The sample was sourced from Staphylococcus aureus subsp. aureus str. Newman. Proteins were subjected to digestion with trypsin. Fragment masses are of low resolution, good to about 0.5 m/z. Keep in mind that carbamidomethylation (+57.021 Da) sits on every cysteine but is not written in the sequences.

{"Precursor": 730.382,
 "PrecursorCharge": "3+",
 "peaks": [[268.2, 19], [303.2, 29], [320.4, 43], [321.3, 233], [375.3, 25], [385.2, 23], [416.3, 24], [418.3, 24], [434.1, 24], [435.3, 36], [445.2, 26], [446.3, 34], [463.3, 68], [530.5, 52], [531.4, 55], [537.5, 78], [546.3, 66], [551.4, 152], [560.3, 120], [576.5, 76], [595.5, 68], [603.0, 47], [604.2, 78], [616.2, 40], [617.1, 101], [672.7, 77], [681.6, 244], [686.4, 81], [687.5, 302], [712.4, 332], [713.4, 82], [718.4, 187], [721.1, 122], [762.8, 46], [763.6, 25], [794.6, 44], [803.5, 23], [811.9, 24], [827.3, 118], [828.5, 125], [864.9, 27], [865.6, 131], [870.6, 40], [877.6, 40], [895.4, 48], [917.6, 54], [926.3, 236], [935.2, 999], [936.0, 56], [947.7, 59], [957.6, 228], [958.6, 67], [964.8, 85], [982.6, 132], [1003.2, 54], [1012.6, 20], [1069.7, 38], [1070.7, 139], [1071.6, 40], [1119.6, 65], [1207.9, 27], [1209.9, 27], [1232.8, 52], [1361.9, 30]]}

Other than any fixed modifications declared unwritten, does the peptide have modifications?
Yes: a heavy SILAC label on R2, a heavy SILAC label on K17 and a heavy SILAC label on R18.

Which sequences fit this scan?
ER(+10.01)GITINTSHIEYQTDK(+8.01)R(+10.01)
Confidence in the match: secure, 98%
Close rivals: nothing close

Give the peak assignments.
a2 268.2
y2 321.3
y3-H2O 418.3
y4 537.5
b10-H2O²⁺ 551.4
b10²⁺ 560.3
b11²⁺ 617.1
b12²⁺ 681.6
y17³⁺ 687.5
b7 794.6
b14²⁺ 827.3
y6 828.5
b16-H2O²⁺ 926.3
b16²⁺ 935.2
y16²⁺ 947.7
y7 957.6
y7 iso1 958.6
b9 982.6
b17²⁺ 1003.2
y8 1070.7
y8 iso1 1071.6
b10 1119.6
b11 1232.8
b12 1361.9

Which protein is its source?
Elongation factor Tu (tuf, A6QEK0), residues 58 to 75.

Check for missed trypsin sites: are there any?
Count: 0.

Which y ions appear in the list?
y2, y4, y6, y7, y8, y16 and y17.

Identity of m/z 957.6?
For m/z 957.6, the assignment is y7: the last 7 residues (EYQTDKR), charge 1+.